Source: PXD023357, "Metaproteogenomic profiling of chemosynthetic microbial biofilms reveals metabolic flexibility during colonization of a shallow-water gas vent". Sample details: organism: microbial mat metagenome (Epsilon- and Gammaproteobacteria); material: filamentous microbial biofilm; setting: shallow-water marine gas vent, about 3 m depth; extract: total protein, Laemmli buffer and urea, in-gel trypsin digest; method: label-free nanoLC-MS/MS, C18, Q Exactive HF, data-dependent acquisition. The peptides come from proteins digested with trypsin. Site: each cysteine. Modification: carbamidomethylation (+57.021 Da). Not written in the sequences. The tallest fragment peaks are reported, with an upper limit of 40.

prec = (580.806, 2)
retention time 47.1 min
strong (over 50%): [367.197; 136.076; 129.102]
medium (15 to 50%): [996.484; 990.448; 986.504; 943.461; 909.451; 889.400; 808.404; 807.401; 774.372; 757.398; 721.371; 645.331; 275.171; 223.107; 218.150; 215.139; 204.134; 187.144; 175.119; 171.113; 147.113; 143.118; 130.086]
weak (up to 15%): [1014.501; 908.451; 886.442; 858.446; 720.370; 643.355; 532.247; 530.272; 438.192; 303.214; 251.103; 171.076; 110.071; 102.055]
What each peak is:
* 147.11 = y1
* 218.15 = y2
* 275.17 = y3
* 530.27 = b4
* 643.36 = b5
* 757.40 = b6
* 886.44 = b7
* 943.46 = b8
* 1014.50 = b9
* 129.10 = y1-18
* 130.09 = y1-17
* 996.48 = b9-18
* 858.45 = a7
* 986.50 = a9
* 102.06 = immonium E
Plausible peptides:
* RPEFINEGAK, probability 99%
PTMs: none
Share of listed intensity explained: 34%
Backbone bonds with an ion: 6 of 9
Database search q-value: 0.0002
Neutral mass: 1159.597 Da
Residues the ladder does not order: R1-F4